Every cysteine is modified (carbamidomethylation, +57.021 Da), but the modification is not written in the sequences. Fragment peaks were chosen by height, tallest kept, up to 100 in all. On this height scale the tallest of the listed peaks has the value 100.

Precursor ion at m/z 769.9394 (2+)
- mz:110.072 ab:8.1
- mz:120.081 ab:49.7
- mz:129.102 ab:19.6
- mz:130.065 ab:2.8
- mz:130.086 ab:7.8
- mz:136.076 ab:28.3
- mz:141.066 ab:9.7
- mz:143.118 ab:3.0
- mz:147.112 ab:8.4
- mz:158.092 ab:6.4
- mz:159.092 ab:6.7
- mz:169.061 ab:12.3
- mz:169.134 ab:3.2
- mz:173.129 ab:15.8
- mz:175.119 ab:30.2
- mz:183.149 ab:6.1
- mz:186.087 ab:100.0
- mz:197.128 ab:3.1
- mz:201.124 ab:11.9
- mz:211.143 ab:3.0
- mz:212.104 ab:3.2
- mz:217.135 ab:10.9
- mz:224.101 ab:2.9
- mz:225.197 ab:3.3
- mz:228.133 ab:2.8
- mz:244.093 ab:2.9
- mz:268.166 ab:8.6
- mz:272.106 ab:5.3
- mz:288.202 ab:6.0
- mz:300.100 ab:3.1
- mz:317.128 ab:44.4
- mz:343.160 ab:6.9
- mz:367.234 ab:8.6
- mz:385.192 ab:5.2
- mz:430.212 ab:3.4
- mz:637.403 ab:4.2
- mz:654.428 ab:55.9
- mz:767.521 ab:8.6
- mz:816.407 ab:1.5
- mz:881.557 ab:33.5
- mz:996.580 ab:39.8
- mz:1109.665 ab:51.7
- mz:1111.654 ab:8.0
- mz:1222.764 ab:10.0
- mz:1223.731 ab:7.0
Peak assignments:
m/z 175.119: y1+ +R
m/z 288.202: y2+ +L
m/z 654.428: y6+
m/z 767.521: y7+ +L
m/z 881.557: y8+ +N
m/z 996.580: y9+ +D
m/z 1109.665: y10+ +L
m/z 1222.764: y11+ +I
m/z 186.087: b2+ +AN
m/z 317.128: b3+ +M
m/z 430.212: b4+ +I
m/z 637.403: y6-NH3+
m/z 169.061: b2-NH3+
m/z 300.100: b3-NH3+
m/z 158.092: a2+
m/z 169.134: internal-PV-CO
m/z 183.149: internal-LP-CO
m/z 197.128: internal-PV
m/z 211.143: internal-LP
m/z 228.133: internal-NL
m/z 268.166: internal-PVA
m/z 343.160: internal-LDN
m/z 367.234: internal-PVAV
Best candidate: ANMILDNLPVAVLR, probability 99%
Modifications: none | Precursor error: -0.5 ppm | Cleavages seen: 9 of 13 | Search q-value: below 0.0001 | Residues the ladder does not order: A1-N2, P9-V12

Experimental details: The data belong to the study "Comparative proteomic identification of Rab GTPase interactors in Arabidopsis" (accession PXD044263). Taxon: Arabidopsis thaliana. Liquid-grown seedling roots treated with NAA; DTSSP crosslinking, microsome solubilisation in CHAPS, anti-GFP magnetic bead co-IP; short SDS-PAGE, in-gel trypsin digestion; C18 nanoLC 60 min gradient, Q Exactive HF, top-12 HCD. Conditions of this sample: strain: Col-0; material: roots; treatment: naphthyl acetic acid; dose: 5 µM; time: 3 days after treatment (17 days growth); medium: 0.3x Murashige and Skoog, 1% sucrose, liquid; extract: anti-GFP co-immunoprecipitation of crosslinked microsomes. Protease used: trypsin.